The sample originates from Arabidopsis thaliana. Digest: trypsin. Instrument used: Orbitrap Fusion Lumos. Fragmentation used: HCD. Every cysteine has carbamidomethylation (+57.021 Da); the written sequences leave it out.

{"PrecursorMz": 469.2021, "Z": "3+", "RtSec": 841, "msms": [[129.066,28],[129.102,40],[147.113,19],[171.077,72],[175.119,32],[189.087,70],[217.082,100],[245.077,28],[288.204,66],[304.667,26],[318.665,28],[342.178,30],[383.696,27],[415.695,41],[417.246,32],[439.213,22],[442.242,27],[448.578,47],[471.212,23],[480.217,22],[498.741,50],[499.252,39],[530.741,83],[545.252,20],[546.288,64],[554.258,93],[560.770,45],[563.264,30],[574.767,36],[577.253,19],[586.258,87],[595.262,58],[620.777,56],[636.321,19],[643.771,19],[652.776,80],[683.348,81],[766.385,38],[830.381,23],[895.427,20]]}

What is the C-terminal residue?
Arginine, symbol R.

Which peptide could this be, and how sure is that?
TDETEM(+15.99)HEELR [confident]

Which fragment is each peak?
{"y1": 175.119, "a2": 189.087, "b2": 217.082, "internal DE": 245.077, "y2": 288.204, "y5++": 342.178, "y6-CH4SO++": 383.696, "y6++": 415.695, "y3": 417.246, "y7-H2O++": 471.212, "y7++": 480.217, "y8-CH4SO++": 498.741, "y8++": 530.741, "y4": 546.288, "y9-CH4SO++": 563.264, "y9-H2O++": 586.258, "y9++": 595.262, "y10-CH4SO++": 620.777, "y10-H2O++": 643.771, "y10++": 652.776, "y5": 683.348, "y6-CH4SO": 766.385, "y6": 830.381, "y7-CH4SO": 895.427}

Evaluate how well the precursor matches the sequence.
Computed m/z 469.2015, giving +1.2 ppm error.

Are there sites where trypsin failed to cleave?
None.